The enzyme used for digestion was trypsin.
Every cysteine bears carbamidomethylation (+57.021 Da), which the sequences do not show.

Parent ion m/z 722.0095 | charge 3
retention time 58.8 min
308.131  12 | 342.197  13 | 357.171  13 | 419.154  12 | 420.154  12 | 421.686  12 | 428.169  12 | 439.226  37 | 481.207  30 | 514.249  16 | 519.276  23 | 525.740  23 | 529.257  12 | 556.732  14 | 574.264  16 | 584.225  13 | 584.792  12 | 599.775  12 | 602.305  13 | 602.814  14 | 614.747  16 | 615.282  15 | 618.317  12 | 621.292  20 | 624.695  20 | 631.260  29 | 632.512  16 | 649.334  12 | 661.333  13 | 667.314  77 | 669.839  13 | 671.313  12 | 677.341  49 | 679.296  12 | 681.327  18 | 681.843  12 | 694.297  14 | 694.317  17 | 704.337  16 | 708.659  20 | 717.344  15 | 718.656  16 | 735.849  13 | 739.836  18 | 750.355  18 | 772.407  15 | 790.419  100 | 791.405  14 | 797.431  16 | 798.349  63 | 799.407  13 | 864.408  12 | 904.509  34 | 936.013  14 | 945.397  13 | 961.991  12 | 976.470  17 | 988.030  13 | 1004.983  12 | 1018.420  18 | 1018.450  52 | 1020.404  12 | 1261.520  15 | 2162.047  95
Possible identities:
1) FRPEFIIDQGYMNNTYR: very high, 99%
Mods: none
Calculated mass: 2163.0208 Da
Error: -6.5 ppm
Share of listed intensity explained: 38%
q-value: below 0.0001
Observed mass: 2163.007 Da
What each peak is: 342.197 int. IID, 357.171 int. IDQ, 439.226 y3, 481.207 y7^2, 602.305 b10^2, 631.260 y10^2, 667.314 y5, 677.341 b5, 679.296 y11-NH3^2, 772.407 b6-H2O, 790.419 b6, 798.349 y6, 1018.450 y8, 1261.520 y10